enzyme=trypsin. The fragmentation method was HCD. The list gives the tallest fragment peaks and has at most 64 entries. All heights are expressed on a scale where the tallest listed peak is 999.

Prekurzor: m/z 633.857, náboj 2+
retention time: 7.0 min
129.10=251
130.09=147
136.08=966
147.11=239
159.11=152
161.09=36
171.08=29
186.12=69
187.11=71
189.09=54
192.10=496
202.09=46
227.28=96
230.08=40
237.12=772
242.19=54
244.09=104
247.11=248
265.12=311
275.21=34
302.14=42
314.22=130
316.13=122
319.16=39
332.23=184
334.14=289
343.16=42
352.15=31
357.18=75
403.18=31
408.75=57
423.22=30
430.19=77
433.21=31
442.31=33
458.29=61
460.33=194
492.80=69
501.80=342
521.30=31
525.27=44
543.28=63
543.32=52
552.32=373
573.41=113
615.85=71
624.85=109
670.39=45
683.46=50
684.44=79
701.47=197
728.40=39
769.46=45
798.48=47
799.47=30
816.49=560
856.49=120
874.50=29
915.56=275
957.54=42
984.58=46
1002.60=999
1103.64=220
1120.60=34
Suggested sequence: YTSVDQLKGKK (confident)
PTMs: none
Theoretical neutral mass: 1265.6980 Da
Cleavages seen: 10 of 10
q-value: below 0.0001
Order not fixed by the main ion series: none
Assignments:
y1-H2O: 129.10
y1-NH3: 130.09
immonium Y: 136.08
y1: 147.11
int SV-CO: 159.11
int TS-CO: 161.09
int TS-H2O: 171.08
int KG: 186.12
int SV: 187.11
int TS: 189.09
a2: 237.12
int LK: 242.19
int DQ: 244.09
b2-H2O: 247.11
b2: 265.12
y2: 275.21
int SVD: 302.14
y3-H2O: 314.22
y3: 332.23
b3-H2O: 334.14
int VDQ: 343.16
b3: 352.15
int DQL: 357.18
int TSVD: 403.18
y7 2+: 408.75
int SVDQ: 430.19
b4-H2O: 433.21
y4-H2O: 442.31
y8 2+: 458.29
y4: 460.33
y9-H2O 2+: 492.80
y9 2+: 501.80
y10-H2O 2+: 543.32
y10 2+: 552.32
y5: 573.41
parent-H2O 2+: 624.85
y6-NH3: 684.44
y6: 701.47
y7-H2O: 798.48
y7-NH3: 799.47
y7: 816.49
y8: 915.56
y9-H2O: 984.58
y9: 1002.60
y10: 1103.64
b10: 1120.60